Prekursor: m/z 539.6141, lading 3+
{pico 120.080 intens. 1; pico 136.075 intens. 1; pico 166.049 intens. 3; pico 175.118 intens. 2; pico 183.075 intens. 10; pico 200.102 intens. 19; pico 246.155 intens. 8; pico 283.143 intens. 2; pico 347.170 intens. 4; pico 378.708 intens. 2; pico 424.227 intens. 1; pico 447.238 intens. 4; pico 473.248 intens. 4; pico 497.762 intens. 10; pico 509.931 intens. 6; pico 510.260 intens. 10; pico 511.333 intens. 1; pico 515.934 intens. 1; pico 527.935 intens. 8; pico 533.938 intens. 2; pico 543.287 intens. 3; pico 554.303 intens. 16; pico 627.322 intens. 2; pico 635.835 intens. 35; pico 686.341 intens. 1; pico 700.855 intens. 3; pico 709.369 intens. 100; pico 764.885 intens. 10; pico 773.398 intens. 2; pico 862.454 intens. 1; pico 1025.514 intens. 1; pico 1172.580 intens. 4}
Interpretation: AQFYLTHGRPAEAR (99%)
Modified residues: none | Theoretical neutral mass: 1615.8219 Da | Precursor error: -0.9 ppm | Matched intensity: 87% | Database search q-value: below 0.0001 | Peptide ends: one end was not made by the enzyme
What each peak is: 709.369: y12++ | 635.835: y11++ | 200.102: b2 | 554.303: y10++ | 497.762: y9++ | 183.075: b2-NH3 | 764.885: y13-NH3++ | 246.155: y2 | 447.238: y8++ | 473.248: y12+++ | 347.170: b3 | 700.855: y12-NH3++ | 543.287: y5 | 378.708: y7++ | 533.938: precursor-NH3+++ | 773.398: y13++ | 627.322: y11-NH3++ | 175.118: y1 | 120.080: imm. F | 515.934: y13+++ | 136.075: imm. Y | 424.227: y11+++ | 686.341: b12++

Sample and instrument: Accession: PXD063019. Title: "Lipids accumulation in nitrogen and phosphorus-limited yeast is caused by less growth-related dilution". Organisms in this study: Yarrowia lipolytica and Rhodotorula toruloides. Digestion enzyme: trypsin. Fragmentation by HCD.